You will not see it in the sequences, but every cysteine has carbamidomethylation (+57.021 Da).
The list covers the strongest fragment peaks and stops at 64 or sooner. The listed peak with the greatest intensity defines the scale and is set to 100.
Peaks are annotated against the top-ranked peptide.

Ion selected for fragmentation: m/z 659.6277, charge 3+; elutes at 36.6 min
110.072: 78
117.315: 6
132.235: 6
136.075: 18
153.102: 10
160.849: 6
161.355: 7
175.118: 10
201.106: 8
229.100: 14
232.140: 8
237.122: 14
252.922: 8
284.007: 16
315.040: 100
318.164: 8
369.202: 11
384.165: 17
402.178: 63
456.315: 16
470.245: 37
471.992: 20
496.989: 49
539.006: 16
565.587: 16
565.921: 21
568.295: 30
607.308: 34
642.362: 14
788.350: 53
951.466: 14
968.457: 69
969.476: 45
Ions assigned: 175.118 is y(1) | 232.140 is y(2) | 369.202 is y(3) | 470.245 is y(4) | 607.308 is y(5) | 968.457 is y(8) | 788.350 is y(13)++ | 402.178 is b(3) | 384.165 is b(3)-H2O | 237.122 is a(2) | 201.106 is int(PM-CO) | 229.100 is int(PM) | 110.072 is imm(H) | 136.075 is imm(Y)
Suggested sequence: TYHPMSEYPTYHTHGR - 90%
Elemental formula: C88H121N25O26S; Monoisotopic mass: 1975.8635 Da; Mass error: -1.1 ppm; Matched intensity: 52%; Backbone bonds with an ion: 7 of 15; Protein match: Mucin-1 (MUC1, P15941); Location: 1202-1217; Organism: Homo sapiens; Neutral mass: 1975.861 Da

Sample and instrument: Source species: Homo sapiens. For these spectra the fragmentation method was HCD.